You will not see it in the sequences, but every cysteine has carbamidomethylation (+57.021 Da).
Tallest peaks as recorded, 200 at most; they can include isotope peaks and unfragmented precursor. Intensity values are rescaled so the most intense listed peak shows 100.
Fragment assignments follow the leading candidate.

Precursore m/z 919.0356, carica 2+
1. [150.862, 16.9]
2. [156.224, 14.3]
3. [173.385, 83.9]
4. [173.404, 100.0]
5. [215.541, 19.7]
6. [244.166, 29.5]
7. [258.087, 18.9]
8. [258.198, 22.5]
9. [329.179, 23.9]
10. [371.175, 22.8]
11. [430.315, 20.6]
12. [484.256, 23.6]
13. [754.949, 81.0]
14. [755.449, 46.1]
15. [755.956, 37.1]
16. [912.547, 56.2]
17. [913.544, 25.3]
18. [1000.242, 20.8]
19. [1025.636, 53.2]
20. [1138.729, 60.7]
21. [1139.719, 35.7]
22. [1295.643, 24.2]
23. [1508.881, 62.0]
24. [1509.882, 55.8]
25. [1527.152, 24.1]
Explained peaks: y(2) at 244.166, y(8) at 912.547, y(9) at 1025.636, y(10) at 1138.729, y(13) at 1508.881, y(13)^2 at 754.949, b(4) at 329.179, int. PCI at 371.175, int. PCIL at 484.256, y(13)^2 iso1 at 755.449, y(13)^2 iso2 at 755.956, y(8) iso1 at 913.544, y(13) iso1 at 1509.882
Candidates, best first:
1. IGGTPCILINLIVTQPK: 0.90
Modified residues: only the fixed ones; Formula: C83H145N21O23S; Explained intensity: 59%; Bonds covered: 5 of 16; From protein: N-acetyltransferase domain-containing protein (FEAC_24580, A0A0D8FUA4); Protein positions: 67-83; Organism: Ferrimicrobium acidiphilum

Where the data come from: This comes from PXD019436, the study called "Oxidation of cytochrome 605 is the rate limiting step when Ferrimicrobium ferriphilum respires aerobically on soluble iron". Biological source: Ferrimicrobium acidiphilum DSM 19497. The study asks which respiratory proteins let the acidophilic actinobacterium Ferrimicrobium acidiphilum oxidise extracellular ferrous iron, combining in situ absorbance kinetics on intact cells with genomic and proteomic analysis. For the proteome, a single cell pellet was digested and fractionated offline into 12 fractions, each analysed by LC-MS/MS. Conditions of this sample: run type: fraction series; strain: DSM 19497; material: cells; fraction: basic reverse phase fraction 07. Enzyme: trypsin. Which instrument and fragmentation? Orbitrap Fusion and HCD.